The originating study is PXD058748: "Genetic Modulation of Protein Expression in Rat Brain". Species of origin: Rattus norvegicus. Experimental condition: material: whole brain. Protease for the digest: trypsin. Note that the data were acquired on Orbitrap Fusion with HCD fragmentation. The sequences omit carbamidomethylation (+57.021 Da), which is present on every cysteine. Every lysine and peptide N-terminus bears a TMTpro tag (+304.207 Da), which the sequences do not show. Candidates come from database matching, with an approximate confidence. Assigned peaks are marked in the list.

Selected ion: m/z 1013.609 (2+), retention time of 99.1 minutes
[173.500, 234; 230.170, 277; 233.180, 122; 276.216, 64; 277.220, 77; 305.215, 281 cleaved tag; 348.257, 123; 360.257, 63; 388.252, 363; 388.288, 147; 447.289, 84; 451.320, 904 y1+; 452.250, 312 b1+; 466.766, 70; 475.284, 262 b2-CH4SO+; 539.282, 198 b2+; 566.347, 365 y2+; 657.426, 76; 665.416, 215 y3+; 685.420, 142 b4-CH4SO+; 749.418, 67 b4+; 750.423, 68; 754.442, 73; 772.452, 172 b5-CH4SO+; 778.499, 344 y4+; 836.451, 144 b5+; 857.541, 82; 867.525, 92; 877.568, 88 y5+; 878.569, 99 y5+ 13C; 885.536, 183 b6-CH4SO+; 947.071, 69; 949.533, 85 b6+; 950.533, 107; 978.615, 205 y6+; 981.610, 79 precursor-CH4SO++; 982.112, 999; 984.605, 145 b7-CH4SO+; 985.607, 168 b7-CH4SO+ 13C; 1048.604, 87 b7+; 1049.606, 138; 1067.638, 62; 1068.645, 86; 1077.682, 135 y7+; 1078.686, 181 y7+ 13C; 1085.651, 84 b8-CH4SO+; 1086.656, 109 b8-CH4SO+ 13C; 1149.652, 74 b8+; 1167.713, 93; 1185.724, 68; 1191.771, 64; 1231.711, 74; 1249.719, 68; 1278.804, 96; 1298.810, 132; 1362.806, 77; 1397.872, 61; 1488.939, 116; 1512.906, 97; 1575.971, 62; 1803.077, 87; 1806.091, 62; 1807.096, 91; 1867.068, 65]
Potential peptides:
* M[+15.9949]SPLSIVTVLVDK [firm]
Mods: oxidation on M1
Formula: C79[13C]14H162N16[15N]4O26S
Intensity explained: 52%
Bond coverage: 11 of 12
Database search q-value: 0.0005
Protein's organism: Rattus norvegicus
Order not shown by the fragments: P3-L4